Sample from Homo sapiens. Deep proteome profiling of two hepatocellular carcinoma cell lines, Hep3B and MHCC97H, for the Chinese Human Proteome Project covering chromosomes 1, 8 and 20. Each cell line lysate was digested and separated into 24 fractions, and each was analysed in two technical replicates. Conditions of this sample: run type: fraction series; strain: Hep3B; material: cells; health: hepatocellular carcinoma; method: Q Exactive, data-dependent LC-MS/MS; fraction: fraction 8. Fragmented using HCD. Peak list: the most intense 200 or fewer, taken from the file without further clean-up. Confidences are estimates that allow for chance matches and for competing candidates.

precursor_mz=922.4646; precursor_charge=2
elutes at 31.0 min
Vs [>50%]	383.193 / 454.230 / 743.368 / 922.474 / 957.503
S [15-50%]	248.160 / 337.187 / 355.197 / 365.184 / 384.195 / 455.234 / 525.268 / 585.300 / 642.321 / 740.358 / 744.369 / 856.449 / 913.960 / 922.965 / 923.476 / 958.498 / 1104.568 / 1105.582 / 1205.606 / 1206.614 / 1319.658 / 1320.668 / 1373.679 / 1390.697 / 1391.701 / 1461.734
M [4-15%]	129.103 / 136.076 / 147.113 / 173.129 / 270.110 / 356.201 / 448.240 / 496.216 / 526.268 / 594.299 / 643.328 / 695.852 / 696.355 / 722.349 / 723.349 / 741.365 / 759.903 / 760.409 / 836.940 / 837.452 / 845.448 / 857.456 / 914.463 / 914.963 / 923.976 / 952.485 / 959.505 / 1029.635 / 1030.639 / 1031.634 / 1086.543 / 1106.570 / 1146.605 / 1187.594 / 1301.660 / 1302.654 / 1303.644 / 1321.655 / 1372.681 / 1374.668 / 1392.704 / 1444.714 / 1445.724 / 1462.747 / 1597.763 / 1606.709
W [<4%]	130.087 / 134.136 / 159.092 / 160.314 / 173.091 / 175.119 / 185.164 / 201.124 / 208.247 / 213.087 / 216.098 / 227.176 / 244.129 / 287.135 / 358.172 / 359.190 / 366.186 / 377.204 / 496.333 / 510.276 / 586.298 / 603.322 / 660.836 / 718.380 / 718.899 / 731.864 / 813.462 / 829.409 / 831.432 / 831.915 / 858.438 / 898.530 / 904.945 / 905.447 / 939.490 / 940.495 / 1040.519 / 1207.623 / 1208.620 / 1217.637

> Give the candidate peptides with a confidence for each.
(pyro)-QASLAANTFTITGHAETK - 0.99

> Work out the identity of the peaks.
129.103: y1-18; 130.087: y1-17; 147.113: y1; 173.129: SL-28 internal; 201.124: SL internal; 216.098: NT internal; 248.160: y2; 270.110: b3; 287.135: ANT internal; 355.197: a4; 356.201: a4 iso1; 358.172: AANT internal; 359.190: y3-18; 365.184: b4-18; 366.186: b4-18 iso1; 377.204: y3; 383.193: b4; 384.195: b4 iso1; 448.240: y4; 454.230: b5; 455.234: b5 iso1; 525.268: b6; 526.268: b6 iso1; 585.300: y5; 586.298: y5 iso1; 642.321: y6; 643.328: y6 iso1; 695.852: y13^2; 696.355: y13^2 iso1; 722.349: b8-18; 723.349: b8-18 iso1; 740.358: b8; 741.365: b8 iso1; 743.368: y7; 744.369: y7 iso1; 831.432: y16^2; 856.449: y8; 857.456: y8 iso1; 858.438: y17-17^2; 939.490: y9-18; 940.495: y9-18 iso1; 957.503: y9; 958.498: y9 iso1; 959.505: y9 iso2; 1104.568: y10; 1205.606: y11; 1206.614: y11 iso1; 1207.623: y11 iso2; 1208.620: y11 iso3; 1301.660: y12-18; 1302.654: y12-18 iso1; 1319.658: y12; 1320.668: y12 iso1; 1372.681: y13-18; 1373.679: y13-17; 1390.697: y13; 1391.701: y13 iso1; 1392.704: y13 iso2; 1444.714: y14-17; 1445.724: y14-17 iso1; 1461.734: y14; 1462.747: y14 iso1

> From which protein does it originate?
Transcription factor BTF3 (BTF3, P20290), residues 124 to 141.